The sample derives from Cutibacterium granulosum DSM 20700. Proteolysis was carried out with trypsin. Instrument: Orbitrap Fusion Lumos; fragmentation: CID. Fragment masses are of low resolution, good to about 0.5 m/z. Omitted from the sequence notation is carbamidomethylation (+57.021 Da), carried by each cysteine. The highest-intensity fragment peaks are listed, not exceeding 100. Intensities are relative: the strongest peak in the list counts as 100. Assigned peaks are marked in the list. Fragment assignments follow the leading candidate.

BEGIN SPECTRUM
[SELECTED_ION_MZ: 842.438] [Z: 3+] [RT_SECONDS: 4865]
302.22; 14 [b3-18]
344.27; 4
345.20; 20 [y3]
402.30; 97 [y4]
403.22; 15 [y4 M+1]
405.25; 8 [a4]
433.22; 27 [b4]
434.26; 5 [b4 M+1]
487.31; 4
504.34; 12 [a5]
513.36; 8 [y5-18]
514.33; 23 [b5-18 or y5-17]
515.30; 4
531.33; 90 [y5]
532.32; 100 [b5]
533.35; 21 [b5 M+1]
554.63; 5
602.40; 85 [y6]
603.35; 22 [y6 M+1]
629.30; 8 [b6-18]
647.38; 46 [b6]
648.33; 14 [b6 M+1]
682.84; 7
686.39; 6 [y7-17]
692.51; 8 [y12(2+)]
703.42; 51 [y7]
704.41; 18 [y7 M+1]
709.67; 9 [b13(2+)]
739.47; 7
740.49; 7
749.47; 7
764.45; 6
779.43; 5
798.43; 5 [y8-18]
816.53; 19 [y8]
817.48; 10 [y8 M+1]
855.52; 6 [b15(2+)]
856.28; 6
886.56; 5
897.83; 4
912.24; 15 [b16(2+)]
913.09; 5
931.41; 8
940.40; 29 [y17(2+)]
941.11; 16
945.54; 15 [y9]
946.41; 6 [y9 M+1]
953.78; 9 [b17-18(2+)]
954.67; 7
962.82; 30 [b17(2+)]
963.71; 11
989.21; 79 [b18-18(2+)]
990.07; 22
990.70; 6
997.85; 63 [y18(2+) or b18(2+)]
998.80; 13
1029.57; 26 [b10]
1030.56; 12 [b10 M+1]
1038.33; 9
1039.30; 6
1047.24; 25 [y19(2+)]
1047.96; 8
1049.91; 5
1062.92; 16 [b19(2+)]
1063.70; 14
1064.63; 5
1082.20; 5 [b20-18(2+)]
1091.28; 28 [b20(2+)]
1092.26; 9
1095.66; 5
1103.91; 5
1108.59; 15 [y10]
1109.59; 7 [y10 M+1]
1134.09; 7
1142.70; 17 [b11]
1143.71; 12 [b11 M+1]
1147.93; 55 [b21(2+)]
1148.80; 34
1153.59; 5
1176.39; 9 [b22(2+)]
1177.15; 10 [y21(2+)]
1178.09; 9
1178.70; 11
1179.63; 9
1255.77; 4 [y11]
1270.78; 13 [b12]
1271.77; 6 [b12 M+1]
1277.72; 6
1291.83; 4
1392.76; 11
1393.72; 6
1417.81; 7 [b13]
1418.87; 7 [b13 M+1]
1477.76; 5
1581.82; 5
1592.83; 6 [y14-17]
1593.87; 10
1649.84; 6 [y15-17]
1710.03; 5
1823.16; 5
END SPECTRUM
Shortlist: {"ATFLVDPDGIIQFYELTAEGIGR": "99%"}
Elemental formula: C116H177N27O36; Calculated mass: 2524.2850 Da; Cleavages seen: 17 of 22; Observed mass: 2524.292 Da; Residues the ladder does not order: A1-T2, F3-L4, P7-I10